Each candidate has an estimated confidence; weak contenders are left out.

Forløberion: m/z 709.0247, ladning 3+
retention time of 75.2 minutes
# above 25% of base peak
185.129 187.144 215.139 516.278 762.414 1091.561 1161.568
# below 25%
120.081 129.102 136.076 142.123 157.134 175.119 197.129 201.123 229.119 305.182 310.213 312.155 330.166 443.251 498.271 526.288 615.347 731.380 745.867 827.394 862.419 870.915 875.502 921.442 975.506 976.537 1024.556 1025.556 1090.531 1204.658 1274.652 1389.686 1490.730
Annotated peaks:
| m/z | ion |
|---|---|
| 175.119 | y1 +R |
| 731.380 | y7 |
| 862.419 | y8 +M |
| 975.506 | y9 +L |
| 1090.531 | y10 +D |
| 1161.568 | y11 +A |
| 1274.652 | y12 +I |
| 1389.686 | y13 +D |
| 1490.730 | y14 +T |
| 745.867 | y14^2+ |
| 827.394 | y15^2+ +Y |
| 870.915 | y16^2+ +S |
| 921.442 | y17^2+ +T |
| 185.129 | b2 +LA |
| 157.134 | a2 |
| 312.155 | TDI-18 internal |
| 330.166 | TDI internal |
| 136.076 | Imm-Y |
Top candidate: LAVTSYTDIADLMDAGNKAR
Reliability: 99%
PTMs: none
Calculated mass: 2124.0521 Da
Share of listed intensity explained: 40%
Bonds covered: 13 of 19
Precursor neutral mass: 2124.052 Da
Likely interfering peptide: LTLDTIFVPNTGK [z=2] - b2 215.139, y3 305.182, b4 443.251, y5 516.278, y6 615.347, y7 762.414, y8 875.502, y11 1204.658

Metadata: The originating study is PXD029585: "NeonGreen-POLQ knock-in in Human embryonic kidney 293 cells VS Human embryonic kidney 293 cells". Species: Homo sapiens. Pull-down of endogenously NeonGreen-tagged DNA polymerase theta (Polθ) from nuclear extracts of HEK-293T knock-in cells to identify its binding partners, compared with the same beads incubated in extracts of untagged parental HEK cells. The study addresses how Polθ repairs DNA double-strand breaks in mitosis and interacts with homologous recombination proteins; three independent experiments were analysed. Sample details: strain: HEK-293T; material: nuclear extract; extract: mNeonGreen-Trap immunoprecipitation. The digest was prepared with trypsin. Fragment spectra were generated by HCD and measured on Orbitrap Exploris 480.